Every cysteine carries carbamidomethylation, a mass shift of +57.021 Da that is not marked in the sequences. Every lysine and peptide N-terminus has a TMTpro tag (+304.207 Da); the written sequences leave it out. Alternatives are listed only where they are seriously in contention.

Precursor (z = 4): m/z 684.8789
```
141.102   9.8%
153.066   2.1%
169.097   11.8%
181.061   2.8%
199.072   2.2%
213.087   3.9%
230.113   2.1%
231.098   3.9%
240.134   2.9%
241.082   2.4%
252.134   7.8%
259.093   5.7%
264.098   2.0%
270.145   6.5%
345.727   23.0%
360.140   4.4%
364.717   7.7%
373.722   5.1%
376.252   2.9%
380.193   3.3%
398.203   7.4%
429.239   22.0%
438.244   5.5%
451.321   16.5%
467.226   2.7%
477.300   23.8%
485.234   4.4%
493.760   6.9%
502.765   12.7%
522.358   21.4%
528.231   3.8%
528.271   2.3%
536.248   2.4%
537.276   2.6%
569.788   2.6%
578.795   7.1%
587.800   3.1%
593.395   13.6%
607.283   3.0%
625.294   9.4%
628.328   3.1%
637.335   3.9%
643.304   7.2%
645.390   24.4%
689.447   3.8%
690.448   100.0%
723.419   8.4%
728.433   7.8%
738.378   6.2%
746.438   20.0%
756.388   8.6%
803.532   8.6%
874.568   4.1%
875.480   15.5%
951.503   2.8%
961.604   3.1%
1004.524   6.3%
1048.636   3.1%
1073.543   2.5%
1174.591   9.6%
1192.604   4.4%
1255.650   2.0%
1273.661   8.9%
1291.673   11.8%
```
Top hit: ATPATEESTVPATQSSALPAAK - 0.99
Chemical formula: C106[13C]14H200N26[15N]4O41; Calculated mass: 2735.4838 Da; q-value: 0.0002; Protein match: CaM kinase-like vesicle-associated protein (Camkv, Q3UHL1); Location: 445-466; Stretches of unproven order: P3-A4, S8-T9, P11-Q14
Fragment matches:
y1 +K	451.321
y2 +A	522.358
y3 +A	593.395
y4 +P	690.448
y4++	345.727
y5 +L	803.532
y6 +A	874.568
y7 +S	961.604
y8 +S	1048.636
y12++	723.419
b1 +A	376.252
b2 +T	477.300
b4 +PA	645.390
b5 +T	746.438
b6 +E	875.480
b7 +E	1004.524
b9 +ST	1192.604
b10 +V	1291.673
b5-H2O	728.433
b8-H2O	1073.543
b9-H2O	1174.591
b10-H2O	1273.661
PA-CO internal	141.102
PA internal	169.097
TE-H2O internal	213.087
TQ internal	230.113
TE internal	231.098
PAA internal	240.134
EE-H2O internal	241.082
TPA-H2O internal	252.134
EE internal	259.093
TPA internal	270.145
TEE internal	360.140
PATQ internal	398.203
PATQS internal	485.234
PATEE internal	528.231

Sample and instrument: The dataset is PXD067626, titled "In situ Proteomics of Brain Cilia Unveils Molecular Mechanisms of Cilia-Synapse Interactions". The sample comes from Mus musculus. Recorded for this sample: extract: streptavidin-enriched biotinylated proteins; fraction: fraction 5. The sample was digested using trypsin. Precursor fragmentation: HCD.